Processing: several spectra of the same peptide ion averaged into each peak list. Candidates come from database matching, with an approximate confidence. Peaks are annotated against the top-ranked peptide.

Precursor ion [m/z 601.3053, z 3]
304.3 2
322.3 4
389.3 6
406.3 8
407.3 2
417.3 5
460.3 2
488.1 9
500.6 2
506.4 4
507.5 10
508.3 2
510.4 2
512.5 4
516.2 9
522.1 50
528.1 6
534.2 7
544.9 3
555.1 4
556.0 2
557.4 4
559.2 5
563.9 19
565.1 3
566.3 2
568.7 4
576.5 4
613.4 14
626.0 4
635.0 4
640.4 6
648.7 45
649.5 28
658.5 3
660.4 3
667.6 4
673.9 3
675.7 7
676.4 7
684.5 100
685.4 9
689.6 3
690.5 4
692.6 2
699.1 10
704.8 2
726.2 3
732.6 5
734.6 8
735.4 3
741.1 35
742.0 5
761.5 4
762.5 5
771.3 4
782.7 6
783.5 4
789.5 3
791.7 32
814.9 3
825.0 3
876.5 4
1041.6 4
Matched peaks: [(322.3, "b3"), (406.3, "y3"), (407.3, "y3+i"), (417.3, "b4-H2O"), (506.4, "b5"), (507.5, "y8²⁺"), (516.2, "y4-H2O"), (534.2, "y4"), (563.9, "y9²⁺"), (613.4, "y10²⁺"), (648.7, "y11²⁺"), (676.4, "b7"), (684.5, "y12²⁺"), (699.1, "b13²⁺"), (734.6, "b14²⁺"), (741.1, "y13²⁺"), (761.5, "y6"), (789.5, "b8"), (791.7, "y14²⁺"), (876.5, "y7"), (1041.6, "b10")]
Best candidate: GYTLAAVLHDLNQAC[Carbamidomethyl]R (99%)
Calculated mass: 1800.8941 Da; From protein: Ferric enterobactin transport ATP-binding protein FepC (fepC, P23878); Protein positions: 194-209

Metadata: Sample origin: Escherichia coli. Which fragmentation method? CID. Expect fragment mass errors of up to 0.5 m/z.